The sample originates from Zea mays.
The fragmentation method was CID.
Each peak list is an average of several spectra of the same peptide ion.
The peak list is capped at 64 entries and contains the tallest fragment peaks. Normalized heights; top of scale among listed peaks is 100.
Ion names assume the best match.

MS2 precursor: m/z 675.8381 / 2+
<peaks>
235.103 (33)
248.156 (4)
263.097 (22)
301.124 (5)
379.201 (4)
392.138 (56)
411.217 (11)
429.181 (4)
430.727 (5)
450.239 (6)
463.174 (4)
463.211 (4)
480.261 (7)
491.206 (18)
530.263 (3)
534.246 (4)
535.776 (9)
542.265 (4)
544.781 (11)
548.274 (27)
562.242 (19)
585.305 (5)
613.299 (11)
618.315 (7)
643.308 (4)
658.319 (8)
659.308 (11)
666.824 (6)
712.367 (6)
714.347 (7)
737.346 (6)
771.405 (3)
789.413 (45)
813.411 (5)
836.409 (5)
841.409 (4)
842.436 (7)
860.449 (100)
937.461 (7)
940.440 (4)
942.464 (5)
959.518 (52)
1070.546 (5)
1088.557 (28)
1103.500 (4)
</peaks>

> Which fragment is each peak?
248.156  y(2)
411.217  y(3)
548.274  y(4)
789.413  y(6)
860.449  y(7)
430.727  y(7)++
959.518  y(8)
480.261  y(8)++
1088.557  y(9)
544.781  y(9)++
618.315  y(10)++
263.097  b(2)
392.138  b(3)
491.206  b(4)
562.242  b(5)
940.440  b(8)
1103.500  b(9)
530.263  y(4)-H2O
658.319  y(5)-H2O
659.308  y(5)-NH3
771.405  y(6)-H2O
842.436  y(7)-H2O
1070.546  y(9)-H2O
535.776  y(9)-H2O++
235.103  a(2)
463.211  a(4)
534.246  a(5)
666.824  parent-H2O++
301.124  internal-HY
379.201  internal-IQH
429.181  internal-QHY
450.239  internal-AIQH
542.265  internal-IQHY

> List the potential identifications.
1. DFEVAIQHYTK (99%)

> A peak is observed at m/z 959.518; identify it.
m/z: 959.518 | Ion: y(8) | Description: the last 8 residues (VAIQHYTK), charge 1+

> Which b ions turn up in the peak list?
b2, b3, b4, b5, b8 and b9.

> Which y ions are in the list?
y2, y3, y4, y6, y7, y8, y9 and y10.

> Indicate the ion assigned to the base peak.
m/z 860.449 = y(7); the last 7 residues (AIQHYTK), charge 1+.